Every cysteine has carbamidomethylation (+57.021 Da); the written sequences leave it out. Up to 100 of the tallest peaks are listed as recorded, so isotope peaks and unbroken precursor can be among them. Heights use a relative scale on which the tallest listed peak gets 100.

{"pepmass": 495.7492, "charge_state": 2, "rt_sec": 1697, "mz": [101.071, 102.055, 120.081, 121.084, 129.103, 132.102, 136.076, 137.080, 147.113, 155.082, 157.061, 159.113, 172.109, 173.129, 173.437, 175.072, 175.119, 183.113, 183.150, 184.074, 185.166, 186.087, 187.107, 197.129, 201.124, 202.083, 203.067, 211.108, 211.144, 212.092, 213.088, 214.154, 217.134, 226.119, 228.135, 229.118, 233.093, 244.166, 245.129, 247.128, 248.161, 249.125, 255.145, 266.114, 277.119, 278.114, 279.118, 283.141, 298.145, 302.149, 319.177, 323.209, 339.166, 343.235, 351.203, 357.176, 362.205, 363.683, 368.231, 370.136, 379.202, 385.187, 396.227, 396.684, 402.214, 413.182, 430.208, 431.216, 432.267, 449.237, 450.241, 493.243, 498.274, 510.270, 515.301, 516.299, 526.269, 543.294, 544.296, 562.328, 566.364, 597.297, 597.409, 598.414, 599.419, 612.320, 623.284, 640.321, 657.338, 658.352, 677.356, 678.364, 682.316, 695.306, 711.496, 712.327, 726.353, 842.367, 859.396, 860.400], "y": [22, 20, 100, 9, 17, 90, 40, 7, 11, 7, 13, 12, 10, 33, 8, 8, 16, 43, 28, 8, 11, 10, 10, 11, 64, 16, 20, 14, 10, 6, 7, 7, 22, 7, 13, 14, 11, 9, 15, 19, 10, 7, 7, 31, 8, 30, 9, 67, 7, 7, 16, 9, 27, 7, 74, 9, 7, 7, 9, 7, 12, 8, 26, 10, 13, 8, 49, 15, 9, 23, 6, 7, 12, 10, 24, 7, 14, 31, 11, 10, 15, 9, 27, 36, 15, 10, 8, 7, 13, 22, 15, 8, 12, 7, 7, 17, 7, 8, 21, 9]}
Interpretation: FPGQLNSDL (98%)
Modifications: none | Elemental formula: C44H67N11O15 | Theoretical neutral mass: 989.4818 Da | Precursor error: +2.1 ppm | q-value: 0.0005 | Measured neutral mass: 989.484 Da | Order not fixed by the main ion series: F1-P2
Matched peaks:
y1 +L	132.102
y2 +D	247.128
b2 +FP	245.129
b3 +G	302.149
b4 +Q	430.208
b5 +L	543.294
b6 +N	657.338
b8 +SD	859.396
y2-H2O	229.118
b4-NH3	413.182
b5-NH3	526.269
b7-H2O	726.353
b8-NH3	842.367
a2	217.134
a4	402.214
a5	515.301
internal PGQ	283.141
internal PGQL	396.227
internal PGQLN	510.270
internal PGQLNS	597.297
Imm-Q	101.071
Imm-F	120.081
Imm-F+i	121.084
b4+i	431.216
b5+i	544.296
b8+i	860.400

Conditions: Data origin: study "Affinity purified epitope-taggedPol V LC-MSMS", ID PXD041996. Sample source (organism): Arabidopsis thaliana. Experimental condition: strain: T87 cell line; material: cultured cells; genotype: stably expressing 3xFLAG-10xHis-NRPE1 and GFP; extract: anti-FLAG affinity purified Pol V complex; medium: JPL3 medium. Proteins were subjected to digestion with trypsin. The mass spectrometer used was Q Exactive, with HCD as the fragmentation method.